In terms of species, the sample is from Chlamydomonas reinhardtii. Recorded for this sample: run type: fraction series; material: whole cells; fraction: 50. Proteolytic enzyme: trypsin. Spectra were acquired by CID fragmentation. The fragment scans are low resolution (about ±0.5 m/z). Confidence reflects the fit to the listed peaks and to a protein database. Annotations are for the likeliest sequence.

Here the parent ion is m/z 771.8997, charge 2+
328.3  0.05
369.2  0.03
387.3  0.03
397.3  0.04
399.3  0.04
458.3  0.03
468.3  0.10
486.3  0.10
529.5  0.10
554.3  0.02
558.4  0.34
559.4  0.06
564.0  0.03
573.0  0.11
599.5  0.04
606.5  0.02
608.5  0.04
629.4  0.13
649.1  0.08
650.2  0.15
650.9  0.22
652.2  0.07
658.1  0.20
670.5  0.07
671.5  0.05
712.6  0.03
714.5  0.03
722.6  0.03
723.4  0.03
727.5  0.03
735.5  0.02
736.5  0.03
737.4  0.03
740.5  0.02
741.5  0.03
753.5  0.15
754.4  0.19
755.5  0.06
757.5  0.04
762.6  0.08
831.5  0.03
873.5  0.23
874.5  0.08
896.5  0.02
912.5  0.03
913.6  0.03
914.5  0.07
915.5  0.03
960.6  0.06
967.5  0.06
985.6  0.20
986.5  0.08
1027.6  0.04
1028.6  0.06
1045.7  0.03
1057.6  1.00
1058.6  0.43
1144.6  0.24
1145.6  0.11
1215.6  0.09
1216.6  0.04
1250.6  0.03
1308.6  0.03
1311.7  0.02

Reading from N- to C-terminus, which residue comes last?
That is arginine (R).

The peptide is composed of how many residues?
The peptide has 15 residues.

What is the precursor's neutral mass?
Result 1541.785 Da; calc: (m/z − 1.00728) × 2.

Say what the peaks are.
558.4 is y5, 629.4 is y6 +A, 873.5 is y8 +PF, 960.6 is y9 +S, 1057.6 is y10 +P, 529.5 is y10++, 1144.6 is y11 +S, 573.0 is y11++, 1215.6 is y12 +A, 608.5 is y12++, 658.1 is y13++ +V, 722.6 is y14++ +E, 328.3 is b3 +VEV, 399.3 is b4 +A, 486.3 is b5 +S, 670.5 is b7 +PS, 914.5 is b9 +PF, 985.6 is b10 +A, 1311.7 is b13 +PTQ, 468.3 is b5-H2O, 896.5 is b9-H2O, 967.5 is b10-H2O, 458.3 is a5, 559.4 is y5 iso1, 874.5 is y8 iso1, 915.5 is b9 iso1, 986.5 is b10 iso1, 1058.6 is y10 iso1, 1145.6 is y11 iso1, 1216.6 is y12 iso1

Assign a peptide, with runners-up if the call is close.
VEVASPSPFAPTQGR
Est. probability: 0.99